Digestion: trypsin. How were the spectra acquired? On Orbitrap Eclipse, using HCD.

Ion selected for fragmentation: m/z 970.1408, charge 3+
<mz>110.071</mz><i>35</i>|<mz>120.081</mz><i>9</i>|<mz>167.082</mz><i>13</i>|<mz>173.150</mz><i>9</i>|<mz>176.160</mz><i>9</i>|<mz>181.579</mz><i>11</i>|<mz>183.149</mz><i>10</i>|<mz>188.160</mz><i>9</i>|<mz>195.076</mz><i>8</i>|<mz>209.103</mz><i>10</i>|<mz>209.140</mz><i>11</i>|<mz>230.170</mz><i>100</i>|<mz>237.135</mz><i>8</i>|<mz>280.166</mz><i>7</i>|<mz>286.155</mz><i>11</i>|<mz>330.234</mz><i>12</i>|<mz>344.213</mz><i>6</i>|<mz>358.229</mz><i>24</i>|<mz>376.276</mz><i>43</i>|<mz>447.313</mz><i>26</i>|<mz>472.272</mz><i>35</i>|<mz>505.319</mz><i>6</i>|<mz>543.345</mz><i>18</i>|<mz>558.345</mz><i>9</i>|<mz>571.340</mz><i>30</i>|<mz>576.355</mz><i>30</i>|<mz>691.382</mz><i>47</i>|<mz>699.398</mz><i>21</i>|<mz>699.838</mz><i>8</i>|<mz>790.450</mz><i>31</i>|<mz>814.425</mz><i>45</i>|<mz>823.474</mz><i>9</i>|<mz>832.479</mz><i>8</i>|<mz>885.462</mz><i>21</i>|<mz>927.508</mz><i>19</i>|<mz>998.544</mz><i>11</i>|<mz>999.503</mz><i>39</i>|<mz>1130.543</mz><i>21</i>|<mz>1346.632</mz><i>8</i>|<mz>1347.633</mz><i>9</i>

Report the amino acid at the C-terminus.
Lysine, i.e. K.

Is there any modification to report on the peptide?
Yes. To report: a TMT 6/10/11-plex tag on the N-terminus, phosphorylation on S10 and a TMT 6/10/11-plex tag on K21.

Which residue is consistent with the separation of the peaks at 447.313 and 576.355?
Gap: 129.042 | Match: glutamate (E) | Residue mass: 129.043

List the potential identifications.
[TMT6plex]-QNVQDANMFS[Phospho]PIQQAHVDEAK[TMT6plex]
Assignment confidence: 0.99

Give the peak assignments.
- cleaved tag, 230.170
- y4, 691.382
- b5, 814.425
- y1, 376.276
- b7, 999.503
- H immonium, 110.071
- b2, 472.272
- y5, 790.450
- b3, 571.340
- y3, 576.355
- y2, 447.313
- b1, 358.229
- b6, 885.462
- b8, 1130.543
- b4, 699.398
- y6, 927.508
- a3, 543.345
- a1, 330.234
- y7, 998.544
- internal HV-CO, 209.140
- internal AH, 209.103
- F immonium, 120.081
- b10-H3PO4 iso1, 1347.633
- y3-H2O, 558.345
- b10-H3PO4, 1346.632
- internal HV, 237.135
- y3-NH3(2+), 280.166

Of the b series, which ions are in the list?
b1, b2, b3, b4, b5, b6, b7 and b8.

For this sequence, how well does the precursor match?
The mass error is +0.5 ppm, as the calculated m/z is 970.1403.

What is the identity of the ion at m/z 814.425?
Peak at m/z 814.425, assigned b5: the first 5 residues (QNVQD), charge 1+.

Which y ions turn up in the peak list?
y1, y2, y3, y4, y5, y6 and y7.